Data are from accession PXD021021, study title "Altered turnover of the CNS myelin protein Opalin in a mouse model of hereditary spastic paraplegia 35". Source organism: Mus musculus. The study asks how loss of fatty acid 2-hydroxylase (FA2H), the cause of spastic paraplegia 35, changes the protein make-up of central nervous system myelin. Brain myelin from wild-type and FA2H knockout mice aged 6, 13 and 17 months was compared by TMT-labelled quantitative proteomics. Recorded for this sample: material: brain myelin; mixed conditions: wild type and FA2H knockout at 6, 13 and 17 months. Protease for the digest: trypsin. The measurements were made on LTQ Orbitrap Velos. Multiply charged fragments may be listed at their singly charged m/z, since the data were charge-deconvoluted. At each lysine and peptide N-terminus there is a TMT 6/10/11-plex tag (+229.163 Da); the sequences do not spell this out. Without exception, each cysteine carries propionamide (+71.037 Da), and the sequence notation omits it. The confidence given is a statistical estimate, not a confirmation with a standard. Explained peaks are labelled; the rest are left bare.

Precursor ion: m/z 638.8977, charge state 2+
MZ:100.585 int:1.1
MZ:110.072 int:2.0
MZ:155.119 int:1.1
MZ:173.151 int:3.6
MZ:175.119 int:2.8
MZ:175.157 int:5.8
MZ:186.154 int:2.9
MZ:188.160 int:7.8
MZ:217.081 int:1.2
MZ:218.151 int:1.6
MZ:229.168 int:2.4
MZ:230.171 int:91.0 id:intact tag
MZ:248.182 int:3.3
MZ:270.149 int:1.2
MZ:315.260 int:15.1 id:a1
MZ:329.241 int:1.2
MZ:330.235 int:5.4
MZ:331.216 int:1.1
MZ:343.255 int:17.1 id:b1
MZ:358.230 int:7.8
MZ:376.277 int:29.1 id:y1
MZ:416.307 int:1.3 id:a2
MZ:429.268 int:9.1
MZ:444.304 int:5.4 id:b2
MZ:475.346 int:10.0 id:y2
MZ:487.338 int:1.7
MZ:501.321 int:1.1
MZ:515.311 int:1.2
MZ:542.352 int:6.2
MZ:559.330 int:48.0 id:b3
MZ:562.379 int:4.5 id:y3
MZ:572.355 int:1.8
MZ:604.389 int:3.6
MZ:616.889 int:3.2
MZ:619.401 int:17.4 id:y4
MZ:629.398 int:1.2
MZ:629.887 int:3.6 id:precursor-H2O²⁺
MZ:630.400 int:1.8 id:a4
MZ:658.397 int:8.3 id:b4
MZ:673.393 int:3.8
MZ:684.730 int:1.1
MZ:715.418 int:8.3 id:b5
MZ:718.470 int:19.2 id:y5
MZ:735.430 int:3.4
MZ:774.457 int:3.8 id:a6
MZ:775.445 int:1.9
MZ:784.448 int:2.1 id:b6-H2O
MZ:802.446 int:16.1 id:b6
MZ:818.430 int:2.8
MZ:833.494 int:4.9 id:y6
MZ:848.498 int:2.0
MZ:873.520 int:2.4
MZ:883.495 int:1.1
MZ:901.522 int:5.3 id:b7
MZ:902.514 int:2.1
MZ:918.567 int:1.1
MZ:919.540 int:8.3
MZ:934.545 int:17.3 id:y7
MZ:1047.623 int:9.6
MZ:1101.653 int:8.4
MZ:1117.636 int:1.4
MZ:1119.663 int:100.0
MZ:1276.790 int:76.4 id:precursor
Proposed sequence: LTDVGSVK - high
Modified residues: only the fixed ones
Molecular formula: C51[13C]8H103N11[15N]2O17
Calculated mass: 1275.7804 Da
Precursor mass error: +0.4 ppm
Bond coverage: 7 of 7
Protein: Phospholipase D1 (Pld1, Q9Z280)
Position in protein: 494-501
Taxon: Mus musculus
Neutral mass: 1275.781 Da
Stretches of unproven order: none